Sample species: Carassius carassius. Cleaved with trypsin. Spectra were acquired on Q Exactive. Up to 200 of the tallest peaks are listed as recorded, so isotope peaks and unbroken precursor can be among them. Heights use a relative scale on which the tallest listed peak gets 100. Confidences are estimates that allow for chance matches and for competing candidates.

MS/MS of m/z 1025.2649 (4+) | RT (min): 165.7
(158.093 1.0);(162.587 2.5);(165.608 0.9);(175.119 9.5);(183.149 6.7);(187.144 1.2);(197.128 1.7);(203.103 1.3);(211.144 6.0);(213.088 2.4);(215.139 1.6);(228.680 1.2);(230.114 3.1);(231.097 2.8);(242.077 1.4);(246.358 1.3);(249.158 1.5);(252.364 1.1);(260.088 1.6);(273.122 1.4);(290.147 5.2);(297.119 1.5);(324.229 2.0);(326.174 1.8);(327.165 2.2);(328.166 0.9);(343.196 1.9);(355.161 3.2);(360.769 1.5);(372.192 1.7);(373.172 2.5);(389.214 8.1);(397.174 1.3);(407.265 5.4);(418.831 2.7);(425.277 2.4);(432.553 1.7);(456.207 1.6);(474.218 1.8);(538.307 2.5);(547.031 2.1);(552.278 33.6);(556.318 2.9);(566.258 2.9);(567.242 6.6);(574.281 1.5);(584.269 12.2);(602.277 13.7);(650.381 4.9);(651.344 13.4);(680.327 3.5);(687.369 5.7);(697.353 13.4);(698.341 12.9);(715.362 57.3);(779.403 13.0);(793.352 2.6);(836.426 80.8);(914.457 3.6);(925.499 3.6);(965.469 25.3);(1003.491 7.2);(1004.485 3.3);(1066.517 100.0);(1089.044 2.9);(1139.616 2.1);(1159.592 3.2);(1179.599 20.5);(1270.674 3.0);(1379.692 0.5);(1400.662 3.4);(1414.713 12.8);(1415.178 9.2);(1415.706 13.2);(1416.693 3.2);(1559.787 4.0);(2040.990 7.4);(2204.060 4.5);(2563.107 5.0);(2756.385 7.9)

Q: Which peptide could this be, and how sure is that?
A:
* N[+0.9840]GSITQIPILTMPNDDITHPIPDLTGYITEGQVYVDR	98%

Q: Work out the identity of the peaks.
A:
- 1066.517: y9
- 836.426: y7
- 715.362: b7
- 552.278: y4
- 965.469: y8
- 1179.599: y10
- 602.277: b6
- 697.353: b7-H2O
- 651.344: y5
- 779.403: y6
- 698.341: b7-NH3
- 584.269: b6-H2O
- 175.119: y1
- 389.214: y3
- 2756.385: b26
- 183.149: int. IP-CO
- 211.144: int. IP
- 687.369: a7
- 290.147: y2
- 925.499: b9
- 355.161: b4-H2O
- 230.114: int. TQ
- 1270.674: b12
- 556.318: int. PILTM
- 231.097: int. TE
- 373.172: b4
- 213.088: int. PD
- 425.277: int. PILT
- 324.229: int. IPI
- 343.196: int. ITQ
- 474.218: b5
- 326.174: y5^2
- 372.192: y3-NH3
- 197.128: int. IT-H2O
- 215.139: int. IT
- 456.207: b5-H2O
- 260.088: b3
- 574.281: a6
- 273.122: y2-NH3
- 242.077: b3-H2O
- 203.103: int. TE-CO
- 187.144: int. IT-CO
- 158.093: y1-NH3